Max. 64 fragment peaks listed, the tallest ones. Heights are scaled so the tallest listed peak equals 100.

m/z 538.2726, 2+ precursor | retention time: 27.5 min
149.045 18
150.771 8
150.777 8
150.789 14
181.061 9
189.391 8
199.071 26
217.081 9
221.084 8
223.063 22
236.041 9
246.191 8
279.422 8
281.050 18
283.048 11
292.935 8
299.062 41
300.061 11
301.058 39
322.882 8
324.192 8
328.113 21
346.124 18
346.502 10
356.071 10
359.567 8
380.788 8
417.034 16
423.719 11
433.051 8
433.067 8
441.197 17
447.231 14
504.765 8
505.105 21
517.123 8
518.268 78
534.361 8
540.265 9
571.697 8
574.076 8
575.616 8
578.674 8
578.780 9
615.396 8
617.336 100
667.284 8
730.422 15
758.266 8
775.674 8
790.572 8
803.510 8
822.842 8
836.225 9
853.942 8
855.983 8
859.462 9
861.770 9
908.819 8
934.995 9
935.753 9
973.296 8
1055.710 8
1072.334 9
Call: ESEIVAQSGR
Confidence: 99%
Other possibilities: none in contention
Chemical formula: C43H74N14O18
Theoretical neutral mass: 1074.5306 Da
Precursor error: +0.1 ppm
Matched intensity: 36%
Backbone bonds with an ion: 5 of 9
Species: Chlamydomonas reinhardtii
Precursor neutral mass: 1074.531 Da
Stretches of unproven order: E1-S2, Q7-R10
Explained peaks:
149.045 18 ?
150.771 8 ?
150.777 8 ?
150.789 14 ?
181.061 9 ?
189.391 8 ?
199.071 26 b2-18
217.081 9 b2
221.084 8 ?
223.063 22 ?
236.041 9 ?
246.191 8 ?
279.422 8 ?
281.050 18 ?
283.048 11 ?
292.935 8 ?
299.062 41 ?
300.061 11 ?
301.058 39 ?
322.882 8 ?
324.192 8 ?
328.113 21 b3-18
346.124 18 b3
346.502 10 ?
356.071 10 ?
359.567 8 ?
380.788 8 ?
417.034 16 ?
423.719 11 ?
433.051 8 ?
433.067 8 ?
441.197 17 b4-18
447.231 14 y4
504.765 8 ?
505.105 21 ?
517.123 8 ?
518.268 78 y5
534.361 8 ?
540.265 9 b5-18
571.697 8 ?
574.076 8 ?
575.616 8 ?
578.674 8 ?
578.780 9 ?
615.396 8 ?
617.336 100 y6
667.284 8 ?
730.422 15 y7
758.266 8 ?
775.674 8 ?
790.572 8 ?
803.510 8 ?
822.842 8 ?
836.225 9 ?
853.942 8 ?
855.983 8 ?
859.462 9 y8
861.770 9 ?
908.819 8 ?
934.995 9 ?
935.753 9 ?
973.296 8 ?
1055.710 8 ?
1072.334 9 ?

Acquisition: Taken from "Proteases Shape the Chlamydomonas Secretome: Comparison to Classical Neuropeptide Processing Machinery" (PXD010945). This sample is of Chlamydomonas reinhardtii origin. Experimental condition: material: soluble secretome of mating gametes; extract: SDS-PAGE gel slice, tryptic digest. Proteolytic enzyme: trypsin. Acquisition was done on Orbitrap Fusion.